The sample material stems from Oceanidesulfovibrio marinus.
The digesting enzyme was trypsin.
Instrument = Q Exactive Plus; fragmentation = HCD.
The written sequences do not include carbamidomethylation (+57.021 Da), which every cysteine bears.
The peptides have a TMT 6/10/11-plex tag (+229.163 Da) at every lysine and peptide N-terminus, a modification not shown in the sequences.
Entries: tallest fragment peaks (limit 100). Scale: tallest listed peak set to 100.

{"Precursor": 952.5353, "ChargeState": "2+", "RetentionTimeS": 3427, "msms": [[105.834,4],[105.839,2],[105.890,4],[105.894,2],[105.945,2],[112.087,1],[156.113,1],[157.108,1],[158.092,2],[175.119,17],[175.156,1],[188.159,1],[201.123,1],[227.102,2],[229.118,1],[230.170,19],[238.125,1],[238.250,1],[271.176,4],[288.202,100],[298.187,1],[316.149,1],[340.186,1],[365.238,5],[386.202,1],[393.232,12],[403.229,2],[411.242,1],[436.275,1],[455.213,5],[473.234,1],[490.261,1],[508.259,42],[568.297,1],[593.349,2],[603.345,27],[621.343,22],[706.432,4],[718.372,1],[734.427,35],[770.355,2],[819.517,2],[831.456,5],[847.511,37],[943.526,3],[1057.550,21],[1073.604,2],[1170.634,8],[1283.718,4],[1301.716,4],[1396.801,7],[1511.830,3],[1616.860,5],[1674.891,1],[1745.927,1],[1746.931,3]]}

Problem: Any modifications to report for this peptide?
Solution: No modifications to list.

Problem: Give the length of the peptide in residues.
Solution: 14 residues.

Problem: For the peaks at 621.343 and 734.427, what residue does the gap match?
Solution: It works out to 113.084, which fits leucine or isoleucine (L/I) (residue mass 113.084).

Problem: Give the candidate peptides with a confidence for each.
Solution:
  YDLIIPELDLSDLR (confident)

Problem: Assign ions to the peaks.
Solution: 288.202 y2 | 508.259 b2 | 847.511 b5 | 734.427 b4 | 603.345 y5 | 621.343 b3 | 1057.550 y9 | 230.170 tag ion | 175.119 y1 | 393.232 b1 | 1170.634 y10 | 1396.801 y12 | 455.213 int. PELD | 365.238 a1 | 1616.860 b12 | 831.456 y7 | 1301.716 b9 | 1283.718 y11 | 271.176 y2-17 | 706.432 a4 | 1511.830 y13 | 943.526 p-18^2+ | 158.092 y1-17 | 1073.604 b7 | 227.102 int. PE | 593.349 a3 | 819.517 a5 | 403.229 y3 | 490.261 y4 | 718.372 y6 | 229.118 int. DL | 568.297 int. PELDL | 340.186 int. IPE | 157.108 y1-18 | 386.202 y3-17 | 201.123 int. LS | 473.234 y4-17 | 112.087 imm. R-17 | 316.149 int. DLS

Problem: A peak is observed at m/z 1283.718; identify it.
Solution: The peak at m/z 1283.718 is y11: the last 11 residues (IIPELDLSDLR), charge 1+.

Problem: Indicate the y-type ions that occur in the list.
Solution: y1, y2, y3, y4, y5, y6, y7, y9, y10, y11, y12 and y13.